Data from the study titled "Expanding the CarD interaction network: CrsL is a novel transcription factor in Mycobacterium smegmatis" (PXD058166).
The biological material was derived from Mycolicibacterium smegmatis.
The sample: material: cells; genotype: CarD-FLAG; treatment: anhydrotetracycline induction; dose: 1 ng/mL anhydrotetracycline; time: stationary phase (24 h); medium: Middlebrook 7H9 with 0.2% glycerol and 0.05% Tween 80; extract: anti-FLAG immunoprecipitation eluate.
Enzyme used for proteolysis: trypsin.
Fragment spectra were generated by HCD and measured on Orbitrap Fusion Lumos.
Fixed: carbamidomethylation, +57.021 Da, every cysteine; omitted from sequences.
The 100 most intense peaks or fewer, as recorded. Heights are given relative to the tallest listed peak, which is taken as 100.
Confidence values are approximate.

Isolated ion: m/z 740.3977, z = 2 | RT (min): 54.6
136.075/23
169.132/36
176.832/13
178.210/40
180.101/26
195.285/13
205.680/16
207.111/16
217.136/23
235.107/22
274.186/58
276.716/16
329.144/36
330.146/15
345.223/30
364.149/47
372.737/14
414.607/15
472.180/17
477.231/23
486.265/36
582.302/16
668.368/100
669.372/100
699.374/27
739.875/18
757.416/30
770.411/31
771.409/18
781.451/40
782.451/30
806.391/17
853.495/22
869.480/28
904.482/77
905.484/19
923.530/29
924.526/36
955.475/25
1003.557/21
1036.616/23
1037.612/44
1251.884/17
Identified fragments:
- y2 +VR, 274.186
- y4 +PD, 486.265
- y7 +TAV, 757.416
- y8 +F, 904.482
- y9 +V, 1003.557
- b2 +YA, 235.107
- b3 +E, 364.149
- b4 +L, 477.231
- a2, 207.111
- imm(Y), 136.075
- y8 iso1, 905.484
Proposed peptides:
#1 YAELVFTAVPDVR [0.99]
Mods: none; Chemical formula: C69H106N16O20; Calculated monoisotopic mass: 1478.7769 Da; Precursor mass error: +2.6 ppm; Explained intensity: 29%; Taxon: Mycolicibacterium smegmatis; Order taken from the database: Y1-A2, T7-V9, P10-D11, V12-R13
Likely co-fragmented peptide: VNDILAALPAPERV [z=2] - b3 329.144, y6 668.368, y7 781.451, y9 923.530, y10 1036.616